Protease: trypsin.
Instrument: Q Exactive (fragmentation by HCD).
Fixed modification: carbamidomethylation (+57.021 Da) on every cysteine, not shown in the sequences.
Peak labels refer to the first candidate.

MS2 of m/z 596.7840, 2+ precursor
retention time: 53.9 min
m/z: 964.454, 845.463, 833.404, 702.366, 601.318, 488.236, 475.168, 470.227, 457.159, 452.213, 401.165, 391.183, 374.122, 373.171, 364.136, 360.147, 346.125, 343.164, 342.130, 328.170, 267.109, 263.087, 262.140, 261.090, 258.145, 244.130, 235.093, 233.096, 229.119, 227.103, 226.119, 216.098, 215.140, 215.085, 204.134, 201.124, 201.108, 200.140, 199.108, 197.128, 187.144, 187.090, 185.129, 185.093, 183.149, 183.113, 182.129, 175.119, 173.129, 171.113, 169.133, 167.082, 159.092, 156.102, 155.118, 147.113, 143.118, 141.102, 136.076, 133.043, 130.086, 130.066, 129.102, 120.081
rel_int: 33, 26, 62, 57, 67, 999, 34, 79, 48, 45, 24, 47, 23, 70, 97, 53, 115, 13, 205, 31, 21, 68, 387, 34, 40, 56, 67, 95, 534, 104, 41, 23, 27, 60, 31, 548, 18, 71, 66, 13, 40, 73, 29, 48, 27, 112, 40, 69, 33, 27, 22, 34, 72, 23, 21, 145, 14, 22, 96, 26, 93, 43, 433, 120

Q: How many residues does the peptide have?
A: Residues: 10.

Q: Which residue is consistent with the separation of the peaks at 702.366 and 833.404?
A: Spacing 131.038 -> methionine (M), residue mass 131.040.

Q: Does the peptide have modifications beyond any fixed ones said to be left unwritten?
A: No modification to report.

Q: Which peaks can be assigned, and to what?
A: y4 488.236 | a2 201.124 | b2 229.119 | y1-H2O 129.102 | y2 262.140 | internal PED 342.130 | y1 147.113 | internal MMT-H2O 346.125 | internal PE 227.103 | internal MMT 364.136 | internal MT 233.096 | y1-NH3 130.086 | y4-H2O 470.227 | y3-H2O 373.171 | internal MM 263.087 | y5 601.318 | internal MM-CO 235.093 | internal PE-CO 199.108 | y7 833.404 | internal MT-H2O 215.085 | y6 702.366 | y2-H2O 244.130 | y3 391.183 | internal TI-CO 187.144 | internal EM 261.090 | y8 964.454 | internal TI 215.140 | internal TI-H2O 197.128

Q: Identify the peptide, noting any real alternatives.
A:
  VEMMTIPEDK (0.99)

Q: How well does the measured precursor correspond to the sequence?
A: Expected m/z 596.7830; deviation +1.6 ppm.

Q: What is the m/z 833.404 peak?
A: m/z 833.404 = y7; the last 7 residues (MTIPEDK), charge 1+.